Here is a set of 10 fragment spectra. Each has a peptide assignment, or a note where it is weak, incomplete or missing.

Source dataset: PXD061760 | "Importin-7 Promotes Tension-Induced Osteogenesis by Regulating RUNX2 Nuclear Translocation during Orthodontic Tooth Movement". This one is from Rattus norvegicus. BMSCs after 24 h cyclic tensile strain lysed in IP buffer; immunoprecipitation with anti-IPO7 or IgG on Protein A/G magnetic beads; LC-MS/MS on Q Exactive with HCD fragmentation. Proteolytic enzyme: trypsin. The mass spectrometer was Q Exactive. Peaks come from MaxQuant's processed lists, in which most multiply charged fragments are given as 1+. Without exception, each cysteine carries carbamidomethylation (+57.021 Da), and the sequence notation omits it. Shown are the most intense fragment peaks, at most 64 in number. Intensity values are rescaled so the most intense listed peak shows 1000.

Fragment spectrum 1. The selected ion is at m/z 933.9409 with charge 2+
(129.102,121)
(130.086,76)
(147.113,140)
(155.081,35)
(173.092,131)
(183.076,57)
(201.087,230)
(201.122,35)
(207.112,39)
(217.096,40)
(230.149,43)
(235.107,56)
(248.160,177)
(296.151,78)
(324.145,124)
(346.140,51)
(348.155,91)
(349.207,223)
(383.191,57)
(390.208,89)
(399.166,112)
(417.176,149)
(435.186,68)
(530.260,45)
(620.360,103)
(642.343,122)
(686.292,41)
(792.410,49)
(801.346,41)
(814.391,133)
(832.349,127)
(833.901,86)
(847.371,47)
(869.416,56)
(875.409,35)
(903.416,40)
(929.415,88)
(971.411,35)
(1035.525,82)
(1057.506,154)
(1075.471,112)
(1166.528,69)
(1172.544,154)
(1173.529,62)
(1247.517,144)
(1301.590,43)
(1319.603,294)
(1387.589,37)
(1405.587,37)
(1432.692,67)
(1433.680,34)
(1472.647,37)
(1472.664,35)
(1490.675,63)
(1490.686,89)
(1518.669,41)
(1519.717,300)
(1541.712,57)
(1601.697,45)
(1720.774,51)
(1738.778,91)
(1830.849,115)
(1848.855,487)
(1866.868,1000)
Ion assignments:
147.113: y1 +K
248.160: y2 +T
349.207: y3 +T
620.360: y6 +GTI
792.410: y8 +GD
1035.525: y10 +KD
1172.544: y11 +D[Cation:Na]
1319.603: y12 +F
1432.692: y13 +L
1519.717: y14 +S
833.901: y15^2+ +F
869.416: y16^2+ +A
201.087: b2 +EA
348.155: b3 +F
435.186: b4 +S
832.349: b7 +LFD[Cation:Na]
1075.471: b9 +KD
1247.517: b11 +GD
1405.587: b13 +GT
1518.669: b14 +I
1720.774: b16 +TT
129.102: y1-H2O
130.086: y1-NH3
230.149: y2-H2O
1301.590: y12-H2O
183.076: b2-H2O
417.176: b4-H2O
530.260: b5-H2O
1387.589: b13-H2O
1601.697: b15-H2O
173.092: a2
1490.675: a14
1866.868: precursor
201.122: internal SL
207.112: internal FS-CO
217.096: internal FS-H2O
235.107: internal FS
Best hit: EAFSLFDKDGDGTITTK, carrying a sodium ion in place of a proton (+21.982 Da) at an undetermined site
Confidence: 90%
Not ruled out: none

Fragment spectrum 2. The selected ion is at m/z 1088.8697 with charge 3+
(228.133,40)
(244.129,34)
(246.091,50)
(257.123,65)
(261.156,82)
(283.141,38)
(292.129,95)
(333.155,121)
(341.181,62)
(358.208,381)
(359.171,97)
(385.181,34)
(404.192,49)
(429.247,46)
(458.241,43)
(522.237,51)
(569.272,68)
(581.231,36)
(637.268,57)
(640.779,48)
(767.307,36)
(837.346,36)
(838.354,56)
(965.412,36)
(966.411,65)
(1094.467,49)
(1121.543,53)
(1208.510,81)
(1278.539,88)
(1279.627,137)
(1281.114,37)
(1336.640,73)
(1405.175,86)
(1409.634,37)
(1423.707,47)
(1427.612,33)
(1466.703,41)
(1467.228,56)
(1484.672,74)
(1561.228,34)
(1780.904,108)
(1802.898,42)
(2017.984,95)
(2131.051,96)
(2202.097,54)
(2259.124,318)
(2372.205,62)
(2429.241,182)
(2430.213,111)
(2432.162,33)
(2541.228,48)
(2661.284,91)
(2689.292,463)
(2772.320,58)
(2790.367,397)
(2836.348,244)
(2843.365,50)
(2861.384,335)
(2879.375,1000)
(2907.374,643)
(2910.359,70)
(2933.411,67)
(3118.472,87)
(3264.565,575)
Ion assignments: none made
Best hit: no reliable match

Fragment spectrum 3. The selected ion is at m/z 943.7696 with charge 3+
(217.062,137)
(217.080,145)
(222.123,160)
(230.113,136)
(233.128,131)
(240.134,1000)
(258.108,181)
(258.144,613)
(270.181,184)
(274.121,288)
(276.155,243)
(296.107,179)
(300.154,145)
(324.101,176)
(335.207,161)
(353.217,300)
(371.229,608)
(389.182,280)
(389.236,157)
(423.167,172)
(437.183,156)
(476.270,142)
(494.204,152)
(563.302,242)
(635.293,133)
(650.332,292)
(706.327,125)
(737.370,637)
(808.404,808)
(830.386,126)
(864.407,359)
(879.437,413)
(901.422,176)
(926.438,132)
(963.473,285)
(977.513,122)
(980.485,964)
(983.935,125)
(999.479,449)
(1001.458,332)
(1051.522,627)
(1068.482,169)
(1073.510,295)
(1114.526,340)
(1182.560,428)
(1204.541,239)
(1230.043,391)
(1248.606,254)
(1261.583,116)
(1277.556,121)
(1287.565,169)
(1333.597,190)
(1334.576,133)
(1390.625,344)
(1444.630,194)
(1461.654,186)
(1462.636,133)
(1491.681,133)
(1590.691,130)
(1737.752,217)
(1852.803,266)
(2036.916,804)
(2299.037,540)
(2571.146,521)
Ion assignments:
276.155: y2 +EK
389.236: y3 +L
476.270: y4 +S
563.302: y5 +S
650.332: y6 +S
737.370: y7 +S
808.404: y8 +A
879.437: y9 +A
980.485: y10 +T
1051.522: y11 +A
1182.560: y12 +M
1333.597: y13 +E[Cation:Na]
1461.654: y14 +Q
1590.691: y15 +E
1737.752: y16 +F
1852.803: y17 +D
2036.916: y19 +AL
1068.482: y20^2+ +V
2299.037: y21 +Y
1230.043: y22^2+ +C
258.144: b2 +EK
371.229: b3 +L
977.513: b8
1277.556: b23^2+
963.473: y10-NH3
1444.630: y14-NH3
240.134: b2-H2O
353.217: b3-H2O
230.113: internal AAS
258.108: internal EQ
274.121: internal LC
296.107: internal CY-CO
300.154: internal ALD
324.101: internal CY
423.167: internal CYV
437.183: internal LCY
494.204: internal CYVA
Best hit: EKLCYVALDFEQEMATAASSSSLEK with a sodium ion in place of a proton (+21.982 Da); the site is not settled
Confidence: 90%
Not ruled out: none

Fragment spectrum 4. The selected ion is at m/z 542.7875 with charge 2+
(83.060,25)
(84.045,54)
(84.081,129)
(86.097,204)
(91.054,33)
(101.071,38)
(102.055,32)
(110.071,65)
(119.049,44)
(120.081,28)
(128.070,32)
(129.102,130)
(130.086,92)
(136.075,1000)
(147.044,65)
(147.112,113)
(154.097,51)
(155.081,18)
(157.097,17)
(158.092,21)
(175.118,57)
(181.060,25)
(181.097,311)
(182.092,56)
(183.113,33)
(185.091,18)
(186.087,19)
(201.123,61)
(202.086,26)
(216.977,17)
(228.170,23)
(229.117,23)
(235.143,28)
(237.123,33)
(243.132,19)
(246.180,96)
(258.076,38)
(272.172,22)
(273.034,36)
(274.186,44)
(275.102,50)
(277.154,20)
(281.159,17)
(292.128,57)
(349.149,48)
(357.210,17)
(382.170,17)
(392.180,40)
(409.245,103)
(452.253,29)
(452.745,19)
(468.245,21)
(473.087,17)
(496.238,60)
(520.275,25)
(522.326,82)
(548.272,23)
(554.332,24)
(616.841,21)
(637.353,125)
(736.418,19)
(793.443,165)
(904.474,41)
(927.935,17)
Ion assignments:
147.112: y1 +K
246.180: y2 +V
409.245: y3 +Y
522.326: y4 +L
637.353: y5 +N[Deamidated]
736.418: y6 +V
793.443: y7 +G
292.128: b2 +YQ
349.149: b3 +G
129.102: y1-H2O
130.086: y1-NH3
228.170: y2-H2O
904.474: y8-NH3
452.745: y8-NH3^2+
275.102: b2-NH3
157.097: internal GV
158.092: internal QG-CO
186.087: internal QG
201.123: internal N[Deamidated]L-CO
229.117: internal N[Deamidated]L
277.154: internal LY
392.180: internal N[Deamidated]LY
84.045: Q-NH3 immonium
84.081: K-NH3 immonium
86.097: L/I immonium
101.071: Q immonium
136.075: Y immonium
Best hit: YQGVN[Deamidated]LYVK
Confidence: 99%
Not ruled out: none
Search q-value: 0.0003

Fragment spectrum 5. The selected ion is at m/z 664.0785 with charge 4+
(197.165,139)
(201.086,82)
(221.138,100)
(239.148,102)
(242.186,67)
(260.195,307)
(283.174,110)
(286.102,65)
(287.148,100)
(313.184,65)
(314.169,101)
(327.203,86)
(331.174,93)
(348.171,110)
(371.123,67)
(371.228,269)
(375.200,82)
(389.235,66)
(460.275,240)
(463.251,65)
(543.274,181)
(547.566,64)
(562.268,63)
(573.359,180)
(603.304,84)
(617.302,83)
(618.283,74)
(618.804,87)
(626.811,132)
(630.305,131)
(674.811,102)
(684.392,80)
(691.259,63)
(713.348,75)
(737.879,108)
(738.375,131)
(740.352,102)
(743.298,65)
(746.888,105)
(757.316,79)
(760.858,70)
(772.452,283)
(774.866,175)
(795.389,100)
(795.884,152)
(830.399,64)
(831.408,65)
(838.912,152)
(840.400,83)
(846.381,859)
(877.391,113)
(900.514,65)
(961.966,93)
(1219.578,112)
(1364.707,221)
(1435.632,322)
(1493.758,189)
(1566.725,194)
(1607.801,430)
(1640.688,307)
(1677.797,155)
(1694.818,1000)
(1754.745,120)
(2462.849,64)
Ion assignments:
260.195: y2 +LK
389.235: y3 +E
460.275: y4 +A
573.359: y5 +I
772.452: y7 +AQ
900.514: y8 +Q
1364.707: y12
746.888: y13^2+ +Q
1607.801: y14 +D
1694.818: y15 +S
961.966: y17^2+ +DL
242.186: b2 +KL
371.228: b3 +E
543.274: b5 +GD
630.305: b6 +S
846.381: b8 +TD
1640.688: b15
877.391: b16^2+ +L
684.392: y6-NH3
617.302: y11-H2O^2+
737.879: y13-H2O^2+
738.375: y13-NH3^2+
795.389: y14-H2O^2+
795.884: y14-NH3^2+
1677.797: y15-NH3
838.912: y15-H2O^2+
713.348: b7-H2O
201.086: internal AE
313.184: internal QIA
314.169: internal IAE
Best hit: KLEGDSTDLSDQIAELQAQIAELK plus a calcium ion in place of two protons (+37.947 Da), site not determined
Confidence: 90%
Not ruled out: none
Protein: Myosin-9 (Myh9, Q62812)
Residues: 1052-1075

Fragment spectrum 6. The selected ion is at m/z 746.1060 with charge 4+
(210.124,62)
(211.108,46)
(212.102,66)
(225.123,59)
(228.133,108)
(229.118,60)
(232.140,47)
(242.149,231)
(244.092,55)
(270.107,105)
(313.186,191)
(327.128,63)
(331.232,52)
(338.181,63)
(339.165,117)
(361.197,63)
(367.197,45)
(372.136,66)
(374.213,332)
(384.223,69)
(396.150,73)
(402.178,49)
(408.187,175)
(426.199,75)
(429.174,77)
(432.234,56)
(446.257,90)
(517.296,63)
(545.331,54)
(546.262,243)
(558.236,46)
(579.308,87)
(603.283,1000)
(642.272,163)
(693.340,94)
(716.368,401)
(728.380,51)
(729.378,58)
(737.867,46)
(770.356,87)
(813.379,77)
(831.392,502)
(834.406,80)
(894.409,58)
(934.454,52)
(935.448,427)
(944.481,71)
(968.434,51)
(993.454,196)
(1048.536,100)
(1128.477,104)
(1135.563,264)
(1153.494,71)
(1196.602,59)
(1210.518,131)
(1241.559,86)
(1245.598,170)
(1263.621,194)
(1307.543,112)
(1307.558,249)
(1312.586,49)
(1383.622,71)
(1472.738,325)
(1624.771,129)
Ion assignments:
232.140: y2 +GR
374.213: y4 +AA
546.262: y6 +GD
603.283: y7 +G
716.368: y8 +L
831.392: y9 +D
944.481: y10 +L
242.149: b2 +LQ
313.186: b3 +A
384.223: b4 +A
1196.602: b12
1624.771: b16
813.379: y9-H2O
225.123: b2-NH3
367.197: b4-NH3
228.133: internal LGG
229.118: internal LD
244.092: internal NE
270.107: internal PGN[Deamidated]
327.128: internal PGN[Deamidated]G
Best hit: LQAALDNEAGGRPAMEPGN[Deamidated]GSLDLGGDAAGR
Confidence: 40%
Not ruled out: none

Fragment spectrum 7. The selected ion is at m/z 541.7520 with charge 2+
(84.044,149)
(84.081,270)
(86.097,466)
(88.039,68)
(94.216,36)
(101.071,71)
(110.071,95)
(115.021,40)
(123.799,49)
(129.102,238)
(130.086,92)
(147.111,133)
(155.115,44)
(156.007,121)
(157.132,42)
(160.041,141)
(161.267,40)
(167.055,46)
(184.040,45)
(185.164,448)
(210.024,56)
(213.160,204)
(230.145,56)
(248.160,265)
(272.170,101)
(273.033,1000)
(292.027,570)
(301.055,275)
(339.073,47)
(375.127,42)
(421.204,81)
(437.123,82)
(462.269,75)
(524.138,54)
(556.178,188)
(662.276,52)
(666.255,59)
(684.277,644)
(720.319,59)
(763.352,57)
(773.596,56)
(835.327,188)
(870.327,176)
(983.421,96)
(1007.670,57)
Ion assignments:
147.111: y1 +K
248.160: y2 +T
684.277: y6
983.421: y9 +LAD
213.160: b2 +VL
720.319: b7
129.102: y1-H2O
130.086: y1-NH3
230.145: y2-H2O
185.164: a2
437.123: internal DPSD[Cation:Na]
84.081: K-NH3 immonium
86.097: L/I immonium
88.039: D immonium
Best hit: VLADPSDDTK + a sodium ion in place of a proton (+21.982 Da) (site open)
Confidence: 90%
Not ruled out: none

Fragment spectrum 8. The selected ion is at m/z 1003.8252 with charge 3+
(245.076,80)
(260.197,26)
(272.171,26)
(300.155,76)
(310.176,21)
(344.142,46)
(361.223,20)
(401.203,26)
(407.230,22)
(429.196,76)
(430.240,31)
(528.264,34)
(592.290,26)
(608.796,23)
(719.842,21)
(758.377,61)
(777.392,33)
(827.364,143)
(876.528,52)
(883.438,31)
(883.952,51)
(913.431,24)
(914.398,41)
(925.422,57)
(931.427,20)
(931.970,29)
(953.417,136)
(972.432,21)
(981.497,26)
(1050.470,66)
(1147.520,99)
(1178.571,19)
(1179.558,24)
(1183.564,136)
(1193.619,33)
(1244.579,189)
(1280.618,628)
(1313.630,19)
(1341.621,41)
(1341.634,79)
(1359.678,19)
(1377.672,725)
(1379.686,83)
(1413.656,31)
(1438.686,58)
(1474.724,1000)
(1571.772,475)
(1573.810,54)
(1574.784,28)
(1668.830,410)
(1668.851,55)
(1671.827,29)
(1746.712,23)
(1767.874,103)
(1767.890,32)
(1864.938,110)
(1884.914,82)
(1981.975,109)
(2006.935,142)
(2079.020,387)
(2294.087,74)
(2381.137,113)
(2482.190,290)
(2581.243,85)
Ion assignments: none made
Best hit: no confident match

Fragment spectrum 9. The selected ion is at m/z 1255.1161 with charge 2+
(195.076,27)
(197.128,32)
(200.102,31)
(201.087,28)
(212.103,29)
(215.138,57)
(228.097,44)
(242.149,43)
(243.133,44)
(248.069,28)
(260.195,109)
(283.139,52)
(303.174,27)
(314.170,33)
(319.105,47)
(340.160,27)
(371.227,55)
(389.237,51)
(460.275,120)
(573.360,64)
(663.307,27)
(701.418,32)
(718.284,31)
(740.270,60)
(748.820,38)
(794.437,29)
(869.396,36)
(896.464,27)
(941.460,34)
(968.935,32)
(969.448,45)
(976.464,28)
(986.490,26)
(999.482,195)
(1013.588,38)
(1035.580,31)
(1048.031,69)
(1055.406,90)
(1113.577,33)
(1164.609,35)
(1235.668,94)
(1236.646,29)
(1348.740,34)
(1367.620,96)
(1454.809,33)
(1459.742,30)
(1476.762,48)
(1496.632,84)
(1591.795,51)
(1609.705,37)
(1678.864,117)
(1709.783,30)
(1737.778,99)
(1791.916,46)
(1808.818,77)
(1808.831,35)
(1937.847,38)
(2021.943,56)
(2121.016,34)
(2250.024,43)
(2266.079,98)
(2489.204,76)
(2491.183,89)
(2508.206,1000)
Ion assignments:
260.195: y2 +LK
389.237: y3 +E
460.275: y4 +A
573.360: y5 +I
701.418: y6 +Q
1013.588: y9 +LQA
1164.609: y10 +E[Cation:Na]
1235.668: y11 +A
1348.740: y12 +I
1678.864: y15 +SDQ
1791.916: y16 +L
896.464: y16^2+
1048.031: y19^2+ +STD
243.133: b2 +LE
718.284: b7
1496.632: b14
1609.705: b15 +L
1737.778: b16 +Q
1808.818: b17 +A
2121.016: b20 +QIA
2250.024: b21 +E
371.227: y3-H2O
215.138: a2
1709.783: a16
314.170: internal IAE
Best hit: LEGDSTDLSDQIAELQAQIAELK with a sodium ion in place of a proton (+21.982 Da); the site is not settled
Confidence: 90%
Not ruled out: none
Protein: Myosin-9 (Myh9, Q62812)
Residues: 1053-1075

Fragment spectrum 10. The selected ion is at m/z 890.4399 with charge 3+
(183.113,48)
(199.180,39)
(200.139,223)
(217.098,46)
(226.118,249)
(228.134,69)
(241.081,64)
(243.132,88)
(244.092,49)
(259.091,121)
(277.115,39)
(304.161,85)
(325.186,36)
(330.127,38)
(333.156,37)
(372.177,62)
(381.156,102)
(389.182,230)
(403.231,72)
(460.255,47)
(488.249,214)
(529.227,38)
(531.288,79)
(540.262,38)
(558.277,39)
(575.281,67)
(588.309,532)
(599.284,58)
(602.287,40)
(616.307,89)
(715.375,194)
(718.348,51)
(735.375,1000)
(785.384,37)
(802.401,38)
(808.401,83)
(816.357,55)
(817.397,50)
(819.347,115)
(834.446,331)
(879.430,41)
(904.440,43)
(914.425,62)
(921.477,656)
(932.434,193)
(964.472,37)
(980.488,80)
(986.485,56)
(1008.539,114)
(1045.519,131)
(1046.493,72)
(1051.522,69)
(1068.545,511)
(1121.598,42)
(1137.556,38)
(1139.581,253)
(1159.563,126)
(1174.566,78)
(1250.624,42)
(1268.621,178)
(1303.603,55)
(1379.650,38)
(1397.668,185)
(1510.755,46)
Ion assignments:
304.161: y2 +ER
403.231: y3 +V
531.288: y4 +Q
588.309: y5 +G
735.375: y6 +F
834.446: y7 +V
921.477: y8 +S
1068.545: y9 +F
1139.581: y10 +A
1268.621: y11 +E
1397.668: y12 +E
1510.755: y13 +L
228.134: b2 +NL
325.186: b3 +P
616.307: b5 +QY
715.375: b6 +V
802.401: b7 +S
1159.563: b10 +N[Deamidated]EL
718.348: y6-NH3
1051.522: y9-NH3
1250.624: y11-H2O
1379.650: y12-H2O
599.284: b5-NH3
785.384: b7-NH3
200.139: a2
226.118: internal PQ
241.081: internal EE-H2O
243.132: internal EL
259.091: internal EE
330.127: internal EEA
333.156: internal FGQ
372.177: internal LEE
389.182: internal PQY
488.249: internal PQYV
575.281: internal PQYVS
Best hit: NLPQYVSN[Deamidated]ELLEEAFSVFGQVER
Confidence: 95%
Not ruled out: none
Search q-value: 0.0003
Protein: Non-POU domain-containing octamer-binding protein (Nono, Q5FVM4)
Residues: 159-181